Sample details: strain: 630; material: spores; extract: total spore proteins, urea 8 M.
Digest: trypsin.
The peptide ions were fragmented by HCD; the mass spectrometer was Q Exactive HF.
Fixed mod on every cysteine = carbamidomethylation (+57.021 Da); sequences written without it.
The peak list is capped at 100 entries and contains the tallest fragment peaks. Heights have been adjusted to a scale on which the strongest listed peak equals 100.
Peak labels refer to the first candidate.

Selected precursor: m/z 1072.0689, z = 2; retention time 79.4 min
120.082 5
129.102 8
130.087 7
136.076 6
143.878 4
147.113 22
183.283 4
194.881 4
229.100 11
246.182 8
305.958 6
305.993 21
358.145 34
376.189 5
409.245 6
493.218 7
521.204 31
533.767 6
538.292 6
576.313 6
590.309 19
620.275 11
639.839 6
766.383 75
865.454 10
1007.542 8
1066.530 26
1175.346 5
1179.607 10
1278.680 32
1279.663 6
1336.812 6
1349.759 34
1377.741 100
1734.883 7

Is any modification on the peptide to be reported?
No reportable modification.

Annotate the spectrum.
147.113	y1
246.182	y2
409.245	y3
538.292	y4
766.383	y6
865.454	y7
1007.542	y17²⁺
1066.530	b9
533.767	b9²⁺
1179.607	b10
590.309	b10²⁺
1278.680	b11
639.839	b11²⁺
1377.741	b12
1734.883	b15
129.102	y1-H2O
130.087	y1-NH3
1349.759	a12
229.100	int(PM)
358.145	int(PME)
521.204	int(PMEY)
620.275	int(PMEYV)
136.076	Imm-Y

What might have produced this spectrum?
EIRPNINNDLVVPMEYVK
Assignment confidence: 0.99
Other possibilities: n/a

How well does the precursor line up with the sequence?
Referenced to the computed m/z of 1072.0644, the error is +4.2 ppm.

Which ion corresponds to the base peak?
The ion observed at m/z 1377.741 is b12. It represents the first 12 residues (EIRPNINNDLVV), charge 1+.

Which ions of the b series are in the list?
b9, b10, b11, b12 and b15.